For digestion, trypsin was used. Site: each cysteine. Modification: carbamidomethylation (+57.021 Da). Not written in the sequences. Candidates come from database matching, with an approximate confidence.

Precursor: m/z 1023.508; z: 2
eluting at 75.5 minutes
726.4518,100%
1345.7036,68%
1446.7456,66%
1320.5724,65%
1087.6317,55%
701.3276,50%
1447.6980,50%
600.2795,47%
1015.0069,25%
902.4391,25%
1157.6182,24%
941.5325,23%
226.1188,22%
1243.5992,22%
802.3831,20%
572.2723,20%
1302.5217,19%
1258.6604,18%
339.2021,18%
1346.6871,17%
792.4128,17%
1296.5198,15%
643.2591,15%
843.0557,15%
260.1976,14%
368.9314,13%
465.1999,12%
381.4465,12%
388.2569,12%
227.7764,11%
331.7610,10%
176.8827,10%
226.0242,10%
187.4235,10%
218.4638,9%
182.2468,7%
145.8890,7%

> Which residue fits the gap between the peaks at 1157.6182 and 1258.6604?
Here the gap is 101.0422, a match for threonine (T) with its residue mass of 101.0477.

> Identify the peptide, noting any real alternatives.
IEGYHTSTSESQPQLQLK, probability 99%

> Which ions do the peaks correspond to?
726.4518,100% y6+
1345.7036,68% y12+
1446.7456,66% y13+
1320.5724,65% b12+
1087.6317,55% unassigned
701.3276,50% b6+
1447.6980,50% unassigned
600.2795,47% b5+
1015.0069,25% precursor-NH3++
902.4391,25% unassigned
1157.6182,24% y10+
941.5325,23% unassigned
226.1188,22% QP internal
1243.5992,22% unassigned
802.3831,20% unassigned
572.2723,20% unassigned
1302.5217,19% unassigned
1258.6604,18% y11+
339.2021,18% PQL internal
1346.6871,17% unassigned
792.4128,17% y14++
1296.5198,15% unassigned
643.2591,15% unassigned
843.0557,15% unassigned
260.1976,14% y2+
368.9314,13% unassigned
465.1999,12% unassigned
381.4465,12% unassigned
388.2569,12% y3+
227.7764,11% unassigned
331.7610,10% unassigned
176.8827,10% unassigned
226.0242,10% unassigned
187.4235,10% unassigned
218.4638,9% unassigned
182.2468,7% unassigned
145.8890,7% unassigned

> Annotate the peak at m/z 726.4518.
m/z 726.4518 = y6+; the last 6 residues (PQLQLK), charge 1+.